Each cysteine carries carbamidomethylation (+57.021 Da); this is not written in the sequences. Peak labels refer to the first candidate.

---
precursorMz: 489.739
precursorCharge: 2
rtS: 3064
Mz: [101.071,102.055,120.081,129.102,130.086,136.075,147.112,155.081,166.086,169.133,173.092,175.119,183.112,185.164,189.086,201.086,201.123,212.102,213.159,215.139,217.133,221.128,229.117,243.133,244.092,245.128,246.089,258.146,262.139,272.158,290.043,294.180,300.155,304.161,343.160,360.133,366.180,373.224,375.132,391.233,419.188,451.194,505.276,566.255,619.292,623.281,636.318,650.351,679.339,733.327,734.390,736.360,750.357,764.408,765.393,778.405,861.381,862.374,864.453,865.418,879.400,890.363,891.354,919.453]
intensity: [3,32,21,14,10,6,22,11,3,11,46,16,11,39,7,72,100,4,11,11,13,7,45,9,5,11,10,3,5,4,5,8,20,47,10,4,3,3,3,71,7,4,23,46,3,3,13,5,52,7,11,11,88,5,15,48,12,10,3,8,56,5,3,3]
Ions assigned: 102.055 (imm E), 120.081 (imm F), 129.102 (y1-18), 130.086 (y1-17), 147.112 (y1), 201.123 (a2), 212.102 (internal NP), 217.133 (internal PF-28), 229.117 (b2), 244.092 (internal EN), 245.128 (internal PF), 246.089 (internal NM), 294.180 (y2), 343.160 (b3), 360.133 (internal NMN), 373.224 (y3-18), 375.132 (internal ENM), 391.233 (y3), 505.276 (y4), 619.292 (y5-17), 636.318 (y5), 733.327 (y6-17), 750.357 (y6), 862.374 (y7-17), 879.400 (y7)
Potential peptides: {"VENMNPFK": "99%"}
Mods: none; Formula: C43H67N11O13S; Theoretical neutral mass: 977.4641 Da; Bonds covered: 7 of 7; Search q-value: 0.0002; Measured neutral mass: 977.463 Da; Order not fixed by the main ion series: none

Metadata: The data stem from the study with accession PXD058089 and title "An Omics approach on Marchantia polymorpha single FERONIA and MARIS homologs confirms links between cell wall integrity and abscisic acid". The sample was taken from Marchantia polymorpha. The sample: run type: fraction series; material: thallus with rhizoids; pooled conditions: Tak-1, Tak-2, Mpfer-1, Mpmri-1; extract: strong cation exchange fractionation; fraction: SCX fraction 6. The proteins had been digested by trypsin. Instrument: Q Exactive Plus (fragmentation by HCD).